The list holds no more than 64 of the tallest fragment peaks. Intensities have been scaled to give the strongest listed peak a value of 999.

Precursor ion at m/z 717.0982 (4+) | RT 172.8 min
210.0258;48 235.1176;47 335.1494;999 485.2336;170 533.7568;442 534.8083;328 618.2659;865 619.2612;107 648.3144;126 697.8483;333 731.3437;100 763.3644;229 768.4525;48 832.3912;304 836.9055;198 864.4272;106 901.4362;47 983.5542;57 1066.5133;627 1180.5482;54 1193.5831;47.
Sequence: NNQVIHASVTEFMTLNPHTIPADC[Carbamidomethyl]R, probability 0.99
Mods: carbamidomethylation on C24
Chemical formula: C122H193N37O39S2
Monoisotopic mass: 2864.3698 Da
Mass error: -2.1 ppm
Share of listed intensity explained: 87%
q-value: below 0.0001
From protein: Arabinose 5-phosphate isomerase (PP_1806, Q88LX1)
Position in protein: 255-279
Protein's organism: Pseudomonas putida
Order taken from the database: N1-S8, V9-T10, T14-L15, P21-D23, C24-R25
Explained peaks:
210.0258;48(unknown) 235.1176;47(internal-PH) 335.1494;999(y2) 485.2336;170(y8²⁺) 533.7568;442(y9²⁺) 534.8083;328(unknown) 618.2659;865(y5) 619.2612;107(unknown) 648.3144;126(unknown) 697.8483;333(y12²⁺) 731.3437;100(y6) 763.3644;229(y13²⁺) 768.4525;48(unknown) 832.3912;304(y7) 836.9055;198(y14²⁺) 864.4272;106(b8) 901.4362;47(y15²⁺) 983.5542;57(unknown) 1066.5133;627(y9) 1180.5482;54(y10) 1193.5831;47(b11).

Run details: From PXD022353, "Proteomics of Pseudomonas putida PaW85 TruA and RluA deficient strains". Sample from Pseudomonas putida KT2440. Experimental condition: strain: PaW85 (KT2440 isogenic); material: whole cells; genotype: rluA deletion; medium: M9 glucose + casamino acids; time: mid-log phase. Enzyme used for proteolysis: trypsin. Acquired on LTQ Orbitrap XL.